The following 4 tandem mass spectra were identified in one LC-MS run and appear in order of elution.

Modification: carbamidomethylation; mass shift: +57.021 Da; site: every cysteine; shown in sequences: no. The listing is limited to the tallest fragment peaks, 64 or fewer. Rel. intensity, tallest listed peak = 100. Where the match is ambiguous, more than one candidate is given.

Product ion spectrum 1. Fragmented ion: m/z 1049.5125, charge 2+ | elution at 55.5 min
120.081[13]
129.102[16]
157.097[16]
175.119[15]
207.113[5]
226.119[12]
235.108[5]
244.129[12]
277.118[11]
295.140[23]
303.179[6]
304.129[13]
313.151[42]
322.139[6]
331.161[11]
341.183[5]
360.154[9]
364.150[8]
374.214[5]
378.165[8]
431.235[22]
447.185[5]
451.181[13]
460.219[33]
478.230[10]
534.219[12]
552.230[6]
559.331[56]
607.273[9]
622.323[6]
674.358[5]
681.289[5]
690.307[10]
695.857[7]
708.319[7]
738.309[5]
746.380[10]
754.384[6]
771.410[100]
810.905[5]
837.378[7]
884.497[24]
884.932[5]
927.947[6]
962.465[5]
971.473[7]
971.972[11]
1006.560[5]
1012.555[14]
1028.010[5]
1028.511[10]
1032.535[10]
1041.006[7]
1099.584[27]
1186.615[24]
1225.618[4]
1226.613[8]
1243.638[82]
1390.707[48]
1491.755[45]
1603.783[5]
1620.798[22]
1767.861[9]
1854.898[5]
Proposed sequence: (carb)-ISSFETFGSSQLPDKGAQR - 0.99
Peak identities: 175.12: y1, 303.18: y2, 374.21: y3, 431.24: y4, 559.33: y5, 674.36: y6, 771.41: y7, 884.50: y8, 1012.56: y9, 1099.58: y10, 1186.62: y11, 1243.64: y12, 622.32: y12++, 1390.71: y13, 695.86: y13++, 1491.76: y14, 746.38: y14++, 1620.80: y15, 810.91: y15++, 1767.86: y16, 1854.90: y17, 927.95: y17++, 971.47: y18++, 157.10: b1, 244.13: b2, 331.16: b3, 478.23: b4, 607.27: b5, 708.32: b6, 962.47: b18++, 754.38: y7-NH3, 1225.62: y12-H2O, 1226.61: y12-NH3, 1603.78: y15-NH3, 226.12: b2-H2O, 313.15: b3-H2O, 460.22: b4-H2O, 690.31: b6-H2O, 837.38: b7-H2O, 129.10: a1, 1041.01: parent-NH3++, 207.11: internal SF-CO, 235.11: internal SF, 277.12: internal FE, 304.13: internal SSF-H2O, 322.14: internal SSF, 341.18: internal PDK, 360.15: internal GSSQ, 364.15: internal SFE, 378.17: internal FET, 451.18: internal SSFE, 120.08: immonium F, 971.97: y18++ M+1

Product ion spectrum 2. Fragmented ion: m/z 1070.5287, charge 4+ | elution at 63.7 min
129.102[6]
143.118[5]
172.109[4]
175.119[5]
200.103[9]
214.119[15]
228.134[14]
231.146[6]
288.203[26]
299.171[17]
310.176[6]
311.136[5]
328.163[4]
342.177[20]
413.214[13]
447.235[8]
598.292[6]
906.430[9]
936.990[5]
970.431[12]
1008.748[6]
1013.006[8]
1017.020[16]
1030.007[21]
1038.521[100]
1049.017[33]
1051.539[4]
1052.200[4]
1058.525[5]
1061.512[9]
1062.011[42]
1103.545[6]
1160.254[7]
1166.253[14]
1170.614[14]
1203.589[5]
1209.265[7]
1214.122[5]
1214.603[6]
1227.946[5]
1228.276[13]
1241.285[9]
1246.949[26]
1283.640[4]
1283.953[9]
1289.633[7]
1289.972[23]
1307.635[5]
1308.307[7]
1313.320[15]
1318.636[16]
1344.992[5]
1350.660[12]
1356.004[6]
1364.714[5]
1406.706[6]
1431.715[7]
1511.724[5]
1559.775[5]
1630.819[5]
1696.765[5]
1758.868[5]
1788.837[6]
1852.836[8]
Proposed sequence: (carb)-AVQAQGGESQQEAQRLQAQLNELQAQLSQKEQAAEHYK - 0.90
Peak identities: 310.18: y2, 447.24: y3, 1103.55: y9, 1318.64: y11, 1431.72: y12, 1559.78: y13, 1630.82: y14, 1758.87: y15, 1214.12: y21++, 1051.54: y27+++, 1227.95: y32+++, 1246.95: y33+++, 1289.63: y34+++, 1313.32: y35+++, 1356.00: y36+++, 214.12: b2, 342.18: b3, 413.21: b4, 598.29: b6, 129.10: y1-H2O, 1049.02: y18-H2O++, 299.17: internal VQA, 328.16: internal QAQ, 1228.28: y32+++ M+1, 1289.97: y34+++ M+1

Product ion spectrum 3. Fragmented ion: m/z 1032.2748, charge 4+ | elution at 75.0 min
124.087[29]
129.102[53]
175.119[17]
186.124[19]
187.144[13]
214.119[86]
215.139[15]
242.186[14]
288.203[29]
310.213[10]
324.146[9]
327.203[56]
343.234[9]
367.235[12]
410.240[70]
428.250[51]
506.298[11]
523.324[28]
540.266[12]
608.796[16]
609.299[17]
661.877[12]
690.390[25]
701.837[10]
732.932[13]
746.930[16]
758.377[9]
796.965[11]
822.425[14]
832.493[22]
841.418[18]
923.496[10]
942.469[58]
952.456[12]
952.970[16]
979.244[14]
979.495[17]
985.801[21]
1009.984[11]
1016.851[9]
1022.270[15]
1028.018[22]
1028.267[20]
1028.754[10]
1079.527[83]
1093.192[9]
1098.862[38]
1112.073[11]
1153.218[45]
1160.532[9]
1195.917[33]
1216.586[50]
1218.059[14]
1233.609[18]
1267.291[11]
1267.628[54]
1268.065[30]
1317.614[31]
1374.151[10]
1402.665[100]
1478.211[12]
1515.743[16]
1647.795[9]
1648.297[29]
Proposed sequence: (carb)-GILTLKYPIEHGIITNWDDMEKIWHHTFYNELR - 0.99
Peak identities: 175.12: y1, 288.20: y2, 841.42: y6, 942.47: y7, 1079.53: y8, 540.27: y8++, 1216.59: y9, 608.80: y9++, 1402.67: y10, 701.84: y10++, 1515.74: y11, 758.38: y11++, 822.43: y12++, 1009.98: y15++, 1160.53: y17++, 1478.21: y23++, 985.80: y23+++, 1647.80: y26++, 1098.86: y26+++, 1153.22: y27+++, 1195.92: y28+++, 1233.61: y29+++, 1267.29: y30+++, 214.12: b2, 327.20: b3, 428.25: b4, 832.49: b7, 1112.07: b19++, 410.24: b4-H2O, 523.32: b5-H2O, 186.12: a2, 1028.02: parent-NH3++++, 187.14: internal LT-CO, 215.14: internal LT, 242.19: internal LK, 324.15: internal WH, 343.23: internal TLK, 506.30: internal TLKY, 609.30: y9++ M+1, 1028.27: parent-NH3++++ M+1, 1648.30: y26++ M+1

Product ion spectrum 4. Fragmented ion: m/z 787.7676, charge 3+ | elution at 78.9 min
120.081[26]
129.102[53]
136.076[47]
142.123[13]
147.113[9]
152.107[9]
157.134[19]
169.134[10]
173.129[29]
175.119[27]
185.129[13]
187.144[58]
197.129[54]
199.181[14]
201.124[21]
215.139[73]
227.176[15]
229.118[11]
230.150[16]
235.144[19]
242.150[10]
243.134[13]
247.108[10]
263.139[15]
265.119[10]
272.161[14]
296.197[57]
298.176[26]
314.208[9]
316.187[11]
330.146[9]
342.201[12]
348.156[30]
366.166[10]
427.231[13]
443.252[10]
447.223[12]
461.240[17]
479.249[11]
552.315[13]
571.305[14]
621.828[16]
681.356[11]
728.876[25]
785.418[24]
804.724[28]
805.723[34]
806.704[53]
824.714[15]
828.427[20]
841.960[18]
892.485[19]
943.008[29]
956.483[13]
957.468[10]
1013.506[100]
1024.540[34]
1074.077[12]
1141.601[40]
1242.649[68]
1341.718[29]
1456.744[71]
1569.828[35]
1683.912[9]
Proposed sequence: LTVYTTLIDVTKGQFETYLR - 0.90
Peak identities: 175.12: y1, 552.32: y4, 681.36: y5, 828.43: y6, 956.48: y7, 1013.51: y8, 1141.60: y9, 571.31: y9++, 1242.65: y10, 621.83: y10++, 1341.72: y11, 1456.74: y12, 728.88: y12++, 1569.83: y13, 785.42: y13++, 841.96: y14++, 892.49: y15++, 943.01: y16++, 1024.54: y17++, 1074.08: y18++, 215.14: b2, 314.21: b3, 197.13: b2-H2O, 296.20: b3-H2O, 187.14: a2, 173.13: internal TV-CO, 199.18: internal LI-CO, 201.12: internal TV, 227.18: internal LI, 229.12: internal ID, 230.15: internal TK, 235.14: internal VY-CO, 247.11: internal YT-H2O, 263.14: internal VY, 265.12: internal YT, 298.18: internal TTL-H2O, 316.19: internal TTL, 342.20: internal LID, 348.16: internal YTT-H2O, 366.17: internal YTT, 443.25: internal TLID, 479.25: internal YTTL, 120.08: immonium F, 136.08: immonium Y

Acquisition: Organism of origin: Homo sapiens. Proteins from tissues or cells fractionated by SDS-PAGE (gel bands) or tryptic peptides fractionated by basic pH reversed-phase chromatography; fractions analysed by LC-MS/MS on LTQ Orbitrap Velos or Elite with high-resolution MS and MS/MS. Recorded for this sample: clinical group: histologically normal; time: adult; material: natural killer cells; extract: basic reversed-phase peptide fractionation; method: basic reversed-phase fractionation, LTQ Orbitrap Elite; fraction: 03. Enzyme used for proteolysis: trypsin. Fragmentation mode: HCD.